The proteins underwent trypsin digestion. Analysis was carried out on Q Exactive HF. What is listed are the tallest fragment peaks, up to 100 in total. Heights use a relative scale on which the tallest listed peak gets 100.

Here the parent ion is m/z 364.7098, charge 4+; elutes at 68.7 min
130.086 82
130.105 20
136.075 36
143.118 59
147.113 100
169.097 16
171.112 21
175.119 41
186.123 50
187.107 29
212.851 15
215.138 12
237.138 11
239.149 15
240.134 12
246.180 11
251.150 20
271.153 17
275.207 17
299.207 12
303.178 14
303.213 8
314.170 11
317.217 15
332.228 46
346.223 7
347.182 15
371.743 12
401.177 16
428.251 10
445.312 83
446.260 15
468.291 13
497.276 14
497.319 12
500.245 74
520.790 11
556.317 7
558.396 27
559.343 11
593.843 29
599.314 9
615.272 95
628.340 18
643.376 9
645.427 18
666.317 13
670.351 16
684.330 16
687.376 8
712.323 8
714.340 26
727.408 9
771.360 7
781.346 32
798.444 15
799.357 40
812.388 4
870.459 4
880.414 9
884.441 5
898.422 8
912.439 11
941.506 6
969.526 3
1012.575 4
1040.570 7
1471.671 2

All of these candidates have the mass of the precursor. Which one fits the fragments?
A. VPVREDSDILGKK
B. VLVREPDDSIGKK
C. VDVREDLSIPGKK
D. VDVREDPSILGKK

(D)
Tally of matched b and y ions: 6 for A, 4 for B, 7 for C and 11 for D.

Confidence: 99%
Peak labels:
| m/z | ion |
|---|---|
| 147.113 | y1 |
| 445.312 | y4 |
| 130.086 | y1-NH3 |
| 500.245 | DVRE internal |
| 332.228 | y3 |
| 187.107 | a2 |
| 558.396 | y5 |
| 714.340 | b6 |
| 645.427 | y6 |
| 275.207 | y2 |
| 401.177 | RED internal |
| 299.207 | LGK internal |
| 371.743 | y7++ |
| 314.170 | b3 |
| 599.314 | b5 |
| 880.414 | b8-H2O |
| 898.422 | b8 |
| 969.526 | y9-NH3 |